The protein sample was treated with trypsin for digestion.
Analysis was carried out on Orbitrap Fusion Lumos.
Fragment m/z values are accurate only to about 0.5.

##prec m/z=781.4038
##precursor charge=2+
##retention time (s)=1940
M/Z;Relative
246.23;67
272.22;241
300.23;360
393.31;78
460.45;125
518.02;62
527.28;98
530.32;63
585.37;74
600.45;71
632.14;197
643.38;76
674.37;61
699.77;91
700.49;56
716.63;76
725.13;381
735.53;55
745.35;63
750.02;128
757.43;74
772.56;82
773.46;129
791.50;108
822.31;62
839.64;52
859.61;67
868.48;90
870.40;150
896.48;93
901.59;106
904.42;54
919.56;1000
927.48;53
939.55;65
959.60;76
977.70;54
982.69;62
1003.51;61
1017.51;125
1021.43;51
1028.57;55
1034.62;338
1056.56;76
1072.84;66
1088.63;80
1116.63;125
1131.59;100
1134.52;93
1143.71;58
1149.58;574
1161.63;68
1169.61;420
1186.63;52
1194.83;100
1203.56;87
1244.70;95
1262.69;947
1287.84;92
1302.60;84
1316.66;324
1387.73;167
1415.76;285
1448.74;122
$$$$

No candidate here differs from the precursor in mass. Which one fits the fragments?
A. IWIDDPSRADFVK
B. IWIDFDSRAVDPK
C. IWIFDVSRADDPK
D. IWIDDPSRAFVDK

Best fit: A
The counts of b and y ions that match are 20 for A, 11 for B, 10 for C and 15 for D.

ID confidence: 99%
Ion assignments:
- y(2), 246.23
- y(3), 393.31
- y(6), 735.53
- y(8), 919.56
- y(8) 2+, 460.45
- y(9), 1034.62
- y(9) 2+, 518.02
- y(10), 1149.58
- y(11), 1262.69
- y(11) 2+, 632.14
- y(12), 1448.74
- y(12) 2+, 725.13
- b(2), 300.23
- b(5), 643.38
- b(10), 1169.61
- b(10) 2+, 585.37
- b(11), 1316.66
- b(12), 1415.76
- y(8)-H2O, 901.59
- y(9)-NH3, 1017.51
- y(10)-H2O, 1131.59
- y(11)-H2O, 1244.70
- a(2), 272.22
- a(12), 1387.73
- prec-H2O 2+, 772.56